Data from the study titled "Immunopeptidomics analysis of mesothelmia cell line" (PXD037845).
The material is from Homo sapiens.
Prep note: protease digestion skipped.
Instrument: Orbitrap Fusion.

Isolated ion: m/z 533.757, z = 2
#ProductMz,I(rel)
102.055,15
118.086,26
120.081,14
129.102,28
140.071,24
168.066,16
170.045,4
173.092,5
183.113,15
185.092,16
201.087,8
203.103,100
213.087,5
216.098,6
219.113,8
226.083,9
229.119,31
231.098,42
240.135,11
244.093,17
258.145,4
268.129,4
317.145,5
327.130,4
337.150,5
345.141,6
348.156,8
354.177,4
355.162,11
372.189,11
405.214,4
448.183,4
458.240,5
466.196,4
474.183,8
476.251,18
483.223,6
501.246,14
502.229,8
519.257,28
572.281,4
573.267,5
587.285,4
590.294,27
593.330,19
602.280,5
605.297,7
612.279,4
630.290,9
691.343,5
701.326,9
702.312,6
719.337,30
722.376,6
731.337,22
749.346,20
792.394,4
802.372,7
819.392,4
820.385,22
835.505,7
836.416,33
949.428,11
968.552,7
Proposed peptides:
1) TENEKFAEV (almost certain)
Mods: none
Calculated mass: 1065.4979 Da
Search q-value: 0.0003
Residues the ladder does not order: T1-E2
Annotation: 203.103: a2; 231.098: b2; 836.416: y7; 229.119: y2-H2O; 519.257: int NEKF; 118.086: y1; 731.337: b6-H2O; 820.385: b7; 749.346: b6; 593.330: y5; 476.251: int EKFA; 244.093: int EN; 102.055: E immonium; 120.081: F immonium; 240.135: int EK-H2O; 372.189: int NEK; 949.428: b8; 226.083: int EN-H2O; 474.183: b4; 219.113: int FA; 348.156: int FAE; 201.087: int AE; 802.372: b7-H2O; 345.141: b3; 722.376: y6; 216.098: int EN-CO; 173.092: int AE-CO; 602.280: b5; 317.145: a3; 213.087: b2-H2O; 258.145: int EK; 405.214: int EKF; 354.177: int NEK-H2O; 819.392: y7-NH3; 792.394: a7; 327.130: b3-H2O